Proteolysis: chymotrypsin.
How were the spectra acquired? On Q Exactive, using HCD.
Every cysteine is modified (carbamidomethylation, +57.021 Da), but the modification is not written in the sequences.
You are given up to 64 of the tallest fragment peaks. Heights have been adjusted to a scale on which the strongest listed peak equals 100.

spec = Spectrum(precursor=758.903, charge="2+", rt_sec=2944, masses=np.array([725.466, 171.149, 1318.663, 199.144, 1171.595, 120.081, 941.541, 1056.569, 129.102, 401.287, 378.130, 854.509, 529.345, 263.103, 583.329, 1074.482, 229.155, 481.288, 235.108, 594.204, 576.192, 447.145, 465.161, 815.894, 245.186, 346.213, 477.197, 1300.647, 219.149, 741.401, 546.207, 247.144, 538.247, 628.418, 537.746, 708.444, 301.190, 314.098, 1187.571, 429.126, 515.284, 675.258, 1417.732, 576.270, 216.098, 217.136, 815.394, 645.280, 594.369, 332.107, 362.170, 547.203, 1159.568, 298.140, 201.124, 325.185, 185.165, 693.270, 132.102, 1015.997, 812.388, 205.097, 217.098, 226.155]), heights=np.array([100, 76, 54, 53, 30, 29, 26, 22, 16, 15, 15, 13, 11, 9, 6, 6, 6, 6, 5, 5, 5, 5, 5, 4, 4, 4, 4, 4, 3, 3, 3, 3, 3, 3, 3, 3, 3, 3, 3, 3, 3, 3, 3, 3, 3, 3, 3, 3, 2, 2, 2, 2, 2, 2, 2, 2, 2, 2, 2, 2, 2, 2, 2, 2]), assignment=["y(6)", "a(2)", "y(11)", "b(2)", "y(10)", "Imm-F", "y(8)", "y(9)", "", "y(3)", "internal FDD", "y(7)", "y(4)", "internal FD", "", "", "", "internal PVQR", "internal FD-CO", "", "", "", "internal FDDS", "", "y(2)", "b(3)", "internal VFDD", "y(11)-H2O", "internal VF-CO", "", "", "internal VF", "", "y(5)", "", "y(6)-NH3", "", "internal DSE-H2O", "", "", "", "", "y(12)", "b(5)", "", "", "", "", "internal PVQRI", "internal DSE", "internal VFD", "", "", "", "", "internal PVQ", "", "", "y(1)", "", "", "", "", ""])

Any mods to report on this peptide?
No modifications to list.

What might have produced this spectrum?
  VVFDDSEPVQRIL	very high

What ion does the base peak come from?
Identity of m/z 725.466: y(6) - the last 6 residues (PVQRIL), charge 1+.

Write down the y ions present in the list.
y1, y2, y3, y4, y5, y6, y7, y8, y9, y10, y11 and y12.